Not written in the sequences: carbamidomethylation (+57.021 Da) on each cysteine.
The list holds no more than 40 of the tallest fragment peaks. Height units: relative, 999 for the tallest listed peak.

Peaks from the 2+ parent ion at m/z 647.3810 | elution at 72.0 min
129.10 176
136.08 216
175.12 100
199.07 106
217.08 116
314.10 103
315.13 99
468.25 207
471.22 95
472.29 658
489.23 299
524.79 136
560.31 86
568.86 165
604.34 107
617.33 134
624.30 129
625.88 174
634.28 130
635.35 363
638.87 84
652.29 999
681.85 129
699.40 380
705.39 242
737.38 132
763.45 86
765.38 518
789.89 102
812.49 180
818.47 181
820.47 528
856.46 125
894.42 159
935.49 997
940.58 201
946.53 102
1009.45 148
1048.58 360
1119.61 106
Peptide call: [Carbamyl]-NPVKLPAGVEVK [0.85]
Modifications: carbamylation on the N-terminus
Chemical formula: C58H100N16O17
Mass error: +1.7 ppm
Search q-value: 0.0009
Measured neutral mass: 1292.747 Da
Peak assignments: 699.40 [y7], 812.49 [y8], 940.58 [y9], 568.86 [y11^2+], 763.45 [b7], 820.47 [b8], 1048.58 [b10], 524.79 [b10^2+], 129.10 [y1-H2O], 638.87 [prec-NH3^2+]

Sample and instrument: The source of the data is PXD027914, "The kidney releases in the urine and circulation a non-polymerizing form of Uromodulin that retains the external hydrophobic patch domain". The sample: organism: Homo sapiens; method: Orbitrap Fusion Lumos, trypsin digest, EThcD. Digestion was done with trypsin. Fragmentation method: HCD.